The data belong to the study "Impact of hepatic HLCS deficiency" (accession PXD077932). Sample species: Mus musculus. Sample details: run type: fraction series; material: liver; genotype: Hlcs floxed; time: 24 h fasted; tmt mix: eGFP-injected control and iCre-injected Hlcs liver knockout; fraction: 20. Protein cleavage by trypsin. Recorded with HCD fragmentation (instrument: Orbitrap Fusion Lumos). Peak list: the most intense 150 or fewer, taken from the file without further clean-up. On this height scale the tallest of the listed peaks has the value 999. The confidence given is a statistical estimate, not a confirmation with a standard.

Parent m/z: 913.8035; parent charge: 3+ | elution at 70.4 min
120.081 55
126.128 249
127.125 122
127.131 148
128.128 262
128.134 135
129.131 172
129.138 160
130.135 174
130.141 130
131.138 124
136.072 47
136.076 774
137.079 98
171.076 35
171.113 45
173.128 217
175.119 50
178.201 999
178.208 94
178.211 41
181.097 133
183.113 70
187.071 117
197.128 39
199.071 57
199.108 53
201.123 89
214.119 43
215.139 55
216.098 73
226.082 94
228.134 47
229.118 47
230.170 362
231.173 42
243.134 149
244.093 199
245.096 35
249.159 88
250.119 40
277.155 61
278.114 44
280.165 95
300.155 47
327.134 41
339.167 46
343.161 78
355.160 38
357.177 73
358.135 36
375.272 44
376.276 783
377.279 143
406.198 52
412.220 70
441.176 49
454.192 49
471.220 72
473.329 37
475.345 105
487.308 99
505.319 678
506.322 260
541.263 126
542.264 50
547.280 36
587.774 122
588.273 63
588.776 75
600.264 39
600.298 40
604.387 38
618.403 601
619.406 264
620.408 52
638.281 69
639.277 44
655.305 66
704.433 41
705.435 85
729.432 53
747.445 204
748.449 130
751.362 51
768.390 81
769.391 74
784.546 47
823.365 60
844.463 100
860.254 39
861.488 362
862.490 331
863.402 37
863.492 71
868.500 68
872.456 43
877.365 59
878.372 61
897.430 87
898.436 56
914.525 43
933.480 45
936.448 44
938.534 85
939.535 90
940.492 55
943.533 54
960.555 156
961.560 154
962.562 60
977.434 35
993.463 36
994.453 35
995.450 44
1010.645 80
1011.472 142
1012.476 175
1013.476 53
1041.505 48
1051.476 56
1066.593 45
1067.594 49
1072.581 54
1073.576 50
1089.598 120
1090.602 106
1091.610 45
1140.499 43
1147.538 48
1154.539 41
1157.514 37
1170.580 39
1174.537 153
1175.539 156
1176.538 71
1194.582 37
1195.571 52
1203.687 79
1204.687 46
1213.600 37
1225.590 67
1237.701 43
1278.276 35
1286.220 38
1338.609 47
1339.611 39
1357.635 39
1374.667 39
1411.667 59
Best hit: SIPTVNENLENYYLEVNELEK[TMT6plex]
Estimated confidence: 0.90
PTMs: a TMT 6/10/11-plex tag on K21 | Elemental formula: C119[13C]4H192N27[15N]O42 | Calculated monoisotopic mass: 2738.3853 Da | Explained intensity: 65% | Bond coverage: 8 of 20 | Order not shown by the fragments: S1-I2, P3-L14
Explained peaks: 376.276 (y1), 136.076 (imm(Y)), 505.319 (y2), 618.403 (y3), 230.170 (tag ion), 861.488 (y5), 862.490 (y5 M+1), 619.406 (y3 M+1), 128.128 (tag reporter), 506.322 (y2 M+1), 126.128 (tag reporter), 173.128 (a2), 747.445 (y4), 244.093 (internal-NE), 130.135 (tag reporter), 129.131 (tag reporter), 129.138 (tag reporter), 960.555 (y6), 961.560 (y6 M+1), 243.134 (internal-LE), 127.131 (tag reporter), 377.279 (y1 M+1), 128.134 (tag reporter), 181.097 (internal-PT-H2O), 130.141 (tag reporter), 748.449 (y4 M+1), 541.263 (internal-PTVNE), 131.138 (tag reporter), 127.125 (tag reporter), 1089.598 (y7), 1090.602 (y7 M+1), 844.463 (y5-NH3), 487.308 (y2-H2O), 137.079 (imm(Y) M+1), 280.165 (b3-H2O), 226.082 (internal-NE-H2O), 201.123 (b2), 249.159 (internal-YL-CO), 343.161 (internal-VNE), 357.177 (internal-ENL), 216.098 (internal-NE-CO), 471.220 (internal-NENL), 863.492 (y5 M+2), 183.113 (b2-H2O), 412.220 (internal-PTVN), 655.305 (internal-PTVNEN), 277.155 (internal-YL), 962.562 (y6 M+2), 215.139 (internal-LE-CO), 1072.581 (y7-NH3), 943.533 (y6-NH3), 199.108 (internal-PT), 729.432 (y4-H2O), 406.198 (internal-YLE), 620.408 (y3 M+2), 1073.576 (y7-NH3 M+1), 542.264 (internal-PTVNE M+1), 441.176 (internal-NYY), 228.134 (internal-NL), 229.118 (internal-EV), 339.167 (internal-ENL-H2O), 1091.610 (y7 M+2), 171.113 (internal-PT-CO), 278.114 (internal-NY), 214.119 (internal-VN), 231.173 (tag ion M+1), 327.134 (internal-YY), 250.119 (internal-NY-CO), 1357.635 (b12-NH3), 358.135 (internal-NEN), 245.096 (internal-NE M+1)